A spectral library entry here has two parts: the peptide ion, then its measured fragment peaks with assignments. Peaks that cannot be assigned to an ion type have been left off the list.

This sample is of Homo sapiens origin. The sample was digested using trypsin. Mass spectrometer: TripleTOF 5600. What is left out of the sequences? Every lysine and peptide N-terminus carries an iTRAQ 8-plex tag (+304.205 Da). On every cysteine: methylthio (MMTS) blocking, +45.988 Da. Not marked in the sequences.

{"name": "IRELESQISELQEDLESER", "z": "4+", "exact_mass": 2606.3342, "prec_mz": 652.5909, "peaks": {"175.118": [895, "y1"], "391.201": [415, "y3"], "418.292": [888, "b1"], "473.287": [444, "b5^2"], "520.235": [666, "y4"], "580.830": [999, "b7^2"], "680.891": [333, "b9^2"], "745.410": [783, "b10^2"], "748.353": [628, "y6"], "945.579": [333, "b5"], "988.437": [255, "y8-NH3"], "1032.611": [222, "b6"]}}
Confidence: very strong